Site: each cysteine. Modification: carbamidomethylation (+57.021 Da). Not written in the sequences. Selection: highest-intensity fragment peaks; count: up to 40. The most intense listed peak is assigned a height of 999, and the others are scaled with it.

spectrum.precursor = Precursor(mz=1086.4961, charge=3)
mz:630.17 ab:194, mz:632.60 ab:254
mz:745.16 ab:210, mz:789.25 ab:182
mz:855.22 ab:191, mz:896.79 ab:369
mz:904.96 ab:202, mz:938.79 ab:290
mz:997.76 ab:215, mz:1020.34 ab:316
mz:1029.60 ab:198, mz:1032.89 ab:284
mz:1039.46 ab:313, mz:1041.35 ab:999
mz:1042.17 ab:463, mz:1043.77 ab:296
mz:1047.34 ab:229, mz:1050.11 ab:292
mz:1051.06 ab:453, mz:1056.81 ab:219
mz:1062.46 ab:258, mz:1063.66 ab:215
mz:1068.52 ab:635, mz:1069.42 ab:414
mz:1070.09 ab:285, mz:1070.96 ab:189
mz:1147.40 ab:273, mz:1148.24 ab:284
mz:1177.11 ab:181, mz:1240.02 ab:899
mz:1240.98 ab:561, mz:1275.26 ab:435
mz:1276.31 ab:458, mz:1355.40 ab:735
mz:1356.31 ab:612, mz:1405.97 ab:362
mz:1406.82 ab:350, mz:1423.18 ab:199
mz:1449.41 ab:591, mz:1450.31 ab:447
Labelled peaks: y5 at 630.17 | y15 2+ at 855.22 | y16 2+ +V at 904.96 | y19 2+ +SGE at 1041.35 | y21 2+ +LV at 1147.40 | y23 2+ +GQ at 1240.02 | y25 2+ +CA at 1355.40 | y26 2+ +T at 1405.97 | y28 3+ +CS at 1020.34 | b18 2+ at 896.79 | b20 2+ or y18 2+ at 997.76 | b15 or y27 2+ at 1449.41
Interpretation: AGACSTCAGQLVSGEVDQSDGSFLDDNQIKK (high)
Chemical formula: C132H213N39O53S2 | Precursor mass error: +1.6 ppm | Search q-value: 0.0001 | Measured neutral mass: 3256.466 Da | Residues the ladder does not order: A1-A3, C4-S5, C7-A8, G9-Q10, L11-V12, S13-E15, D17-Q18, S19-D26, N27-K31

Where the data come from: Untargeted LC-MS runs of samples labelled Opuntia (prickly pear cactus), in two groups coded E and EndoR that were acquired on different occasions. Digestion was done with trypsin. Peptides were fragmented with CID. Fragment tolerance: 0.5 m/z.